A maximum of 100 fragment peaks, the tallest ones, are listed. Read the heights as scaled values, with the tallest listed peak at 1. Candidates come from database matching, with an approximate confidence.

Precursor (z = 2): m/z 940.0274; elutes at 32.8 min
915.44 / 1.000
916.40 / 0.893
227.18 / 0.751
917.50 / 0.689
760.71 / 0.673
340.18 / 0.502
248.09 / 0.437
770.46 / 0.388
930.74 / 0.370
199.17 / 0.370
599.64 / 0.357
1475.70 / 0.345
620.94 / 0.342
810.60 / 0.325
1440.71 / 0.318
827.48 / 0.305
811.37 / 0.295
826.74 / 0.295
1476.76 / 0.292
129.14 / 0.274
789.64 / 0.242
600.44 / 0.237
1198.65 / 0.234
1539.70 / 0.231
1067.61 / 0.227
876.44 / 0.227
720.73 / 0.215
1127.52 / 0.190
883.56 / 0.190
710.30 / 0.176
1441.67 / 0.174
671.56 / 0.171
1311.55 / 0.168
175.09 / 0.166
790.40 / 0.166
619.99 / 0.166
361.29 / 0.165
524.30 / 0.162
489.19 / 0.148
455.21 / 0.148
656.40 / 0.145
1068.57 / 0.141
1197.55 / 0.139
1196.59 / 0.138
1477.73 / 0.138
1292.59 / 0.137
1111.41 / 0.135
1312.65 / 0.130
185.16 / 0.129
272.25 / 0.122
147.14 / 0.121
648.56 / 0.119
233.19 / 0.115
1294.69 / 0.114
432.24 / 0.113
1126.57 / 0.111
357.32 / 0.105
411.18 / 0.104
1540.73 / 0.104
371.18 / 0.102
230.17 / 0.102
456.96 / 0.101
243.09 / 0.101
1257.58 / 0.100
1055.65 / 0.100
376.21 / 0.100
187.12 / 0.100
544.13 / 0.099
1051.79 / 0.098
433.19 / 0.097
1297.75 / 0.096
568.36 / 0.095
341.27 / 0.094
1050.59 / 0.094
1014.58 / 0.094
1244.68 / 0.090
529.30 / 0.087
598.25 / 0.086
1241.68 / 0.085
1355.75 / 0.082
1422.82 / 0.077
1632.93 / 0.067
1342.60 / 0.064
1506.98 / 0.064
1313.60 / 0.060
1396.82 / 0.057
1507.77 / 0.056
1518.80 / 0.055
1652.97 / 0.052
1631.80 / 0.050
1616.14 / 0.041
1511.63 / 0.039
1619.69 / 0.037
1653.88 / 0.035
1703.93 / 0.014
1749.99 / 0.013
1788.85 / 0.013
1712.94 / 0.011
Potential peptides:
1. LLIVEDEKKTGEYLTK | moderate
2. ILIVEDEKKTGEYLTK | very low
The sequence fits with Ile and with Leu.
Neutral mass: 1878.040 Da
What each peak is (top candidate):
mz,ion
129.14,y1-H2O+
147.14,y1+
199.17,a2+
227.18,b2+
230.17,y2-H2O+
248.09,y2+
340.18,b3+
361.29,y3+
524.30,y4+
568.36,b5+
656.40,y11++
710.30,y6+
720.73,y12++
770.46,y13++
811.37,y7+
883.56,y15++
930.74,prec-H2O++
1050.59,b9-H2O+ or y9-NH3+
1067.61,y9+
1196.59,y10+
1198.65,a11+
1311.55,y11+
1312.65,y11+ iso1
1355.75,b12+
1422.82,y12-H2O+
1440.71,y12+
1441.67,y12+ iso1
1518.80,b13+
1539.70,y13+
1540.73,y13+ iso1
1631.80,b14+
1652.97,y14+
1653.88,y14+ iso1

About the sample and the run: Digest: trypsin. Measured on Orbitrap Fusion (HCD). Low-resolution MS/MS; allow 0.5 m/z on fragment masses.